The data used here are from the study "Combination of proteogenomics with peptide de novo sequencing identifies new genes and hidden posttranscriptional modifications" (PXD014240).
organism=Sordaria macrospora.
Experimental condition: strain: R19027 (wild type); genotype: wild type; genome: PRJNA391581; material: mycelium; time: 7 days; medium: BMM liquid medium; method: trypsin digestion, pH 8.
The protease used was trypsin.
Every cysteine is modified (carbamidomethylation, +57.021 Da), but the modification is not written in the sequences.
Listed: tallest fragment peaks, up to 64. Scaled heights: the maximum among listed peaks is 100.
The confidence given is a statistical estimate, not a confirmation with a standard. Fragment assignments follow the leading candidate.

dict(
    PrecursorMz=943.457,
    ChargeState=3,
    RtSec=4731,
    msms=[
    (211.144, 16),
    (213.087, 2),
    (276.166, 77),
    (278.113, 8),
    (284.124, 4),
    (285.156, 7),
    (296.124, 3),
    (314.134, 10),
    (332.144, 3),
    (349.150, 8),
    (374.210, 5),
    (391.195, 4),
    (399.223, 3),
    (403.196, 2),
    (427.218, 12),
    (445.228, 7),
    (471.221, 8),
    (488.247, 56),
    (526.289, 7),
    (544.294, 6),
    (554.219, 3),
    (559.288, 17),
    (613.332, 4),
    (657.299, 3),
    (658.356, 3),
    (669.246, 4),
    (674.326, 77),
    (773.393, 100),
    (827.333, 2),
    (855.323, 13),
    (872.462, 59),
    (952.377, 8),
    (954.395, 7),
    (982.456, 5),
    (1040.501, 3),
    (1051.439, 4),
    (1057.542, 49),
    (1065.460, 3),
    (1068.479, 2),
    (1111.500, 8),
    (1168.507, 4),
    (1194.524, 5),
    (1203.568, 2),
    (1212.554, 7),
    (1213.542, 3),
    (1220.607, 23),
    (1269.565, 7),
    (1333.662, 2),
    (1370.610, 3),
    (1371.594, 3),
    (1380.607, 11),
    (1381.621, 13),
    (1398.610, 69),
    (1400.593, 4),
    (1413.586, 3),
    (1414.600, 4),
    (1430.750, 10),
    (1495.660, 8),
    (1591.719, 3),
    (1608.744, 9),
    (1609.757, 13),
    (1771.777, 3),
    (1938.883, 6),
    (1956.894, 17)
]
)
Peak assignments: 276.166 -> y2 | 391.195 -> y3 | 488.247 -> y4 | 674.326 -> y5 | 773.393 -> y6 | 872.462 -> y7 | 1057.542 -> y9 | 1220.607 -> y10 | 1430.750 -> y12 | 332.144 -> b3 | 445.228 -> b4 | 544.294 -> b5 | 982.456 -> b8 | 1111.500 -> b9 | 1212.554 -> b10 | 1269.565 -> b11 | 1398.610 -> b12 | 1495.660 -> b13 | 1608.744 -> b14 | 1956.894 -> b17 | 471.221 -> y4-NH3 | 657.299 -> y5-NH3 | 1040.501 -> y9-NH3 | 1203.568 -> y10-NH3 | 213.087 -> b2-H2O | 314.134 -> b3-H2O | 427.218 -> b4-H2O | 526.289 -> b5-H2O | 1194.524 -> b10-H2O | 1380.607 -> b12-H2O | 1938.883 -> b17-H2O | 211.144 -> internal PL | 278.113 -> internal YN | 284.124 -> internal GEP | 285.156 -> internal NAV | 349.150 -> internal YNA | 374.210 -> internal PLY | 559.288 -> internal PLYNA | 658.356 -> internal PLYNAV | 1381.621 -> b12-H2O iso1 | 1609.757 -> b14 iso1
Plausible peptides:
1. ETTLVWDHETGEPLYNAVVWPDTR [99%]
Matched intensity: 89%
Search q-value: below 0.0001
From protein: glycerol kinase (SMACR_07929, A0A8S8ZG66)
Location: 144-167
Organism: Sordaria macrospora
Measured neutral mass: 2827.349 Da